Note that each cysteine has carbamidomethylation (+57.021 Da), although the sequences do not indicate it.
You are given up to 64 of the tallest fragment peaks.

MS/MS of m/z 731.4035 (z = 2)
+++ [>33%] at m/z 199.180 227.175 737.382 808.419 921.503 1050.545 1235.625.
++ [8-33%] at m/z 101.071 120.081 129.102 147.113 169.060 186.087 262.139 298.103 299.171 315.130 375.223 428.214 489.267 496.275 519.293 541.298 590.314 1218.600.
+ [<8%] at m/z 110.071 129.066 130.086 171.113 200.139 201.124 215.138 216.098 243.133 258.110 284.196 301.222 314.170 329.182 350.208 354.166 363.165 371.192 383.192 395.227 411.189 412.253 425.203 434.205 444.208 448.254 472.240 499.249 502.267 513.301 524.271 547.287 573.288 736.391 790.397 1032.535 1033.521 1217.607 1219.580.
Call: LLGQEIAFTNIN[+0.9840]K
Confidence: secure, 99%
Mods: deamidation on N12; Chemical formula: C66H108N16O21; Precursor mass error: +3.4 ppm; Cleavages seen: 11 of 12; Stretches of unproven order: none
Assigned peaks: {"101.071": "Q immonium", "120.081": "F immonium", "129.102": "y1-H2O", "130.086": "y1-NH3", "147.113": "y1", "171.113": "LG internal", "186.087": "GQ internal", "199.180": "a2", "215.138": "EI-CO internal", "216.098": "TN internal", "227.175": "b2", "243.133": "EI internal", "258.110": "QE internal", "262.139": "y2", "284.196": "b3", "299.171": "LGQ internal", "314.170": "EIA internal", "315.130": "GQE internal", "329.182": "TNI internal", "363.165": "FTN internal", "371.192": "QEI internal", "375.223": "y3", "395.227": "b4-NH3", "412.253": "b4", "428.214": "LGQE internal", "434.205": "AFTN internal", "444.208": "TNIN[+0.9840] internal", "472.240": "y4-NH3", "489.267": "y4", "513.301": "a5", "524.271": "b5-NH3", "541.298": "b5", "573.288": "y5-NH3", "590.314": "y5", "737.382": "y6", "808.419": "y7", "921.503": "y8", "1032.535": "y9-H2O", "1033.521": "y9-NH3", "1050.545": "y9", "1217.607": "y11-H2O", "1218.600": "y11-NH3", "1235.625": "y11"}

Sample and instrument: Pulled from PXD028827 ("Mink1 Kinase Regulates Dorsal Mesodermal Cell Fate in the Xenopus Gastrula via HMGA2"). The sample originates from Xenopus tropicalis. Sample details: material: whole embryo lysate, soluble fraction; genotype: wild type; treatment: uninjected control; time: stage 11.5. The instrument used was LTQ Orbitrap Elite.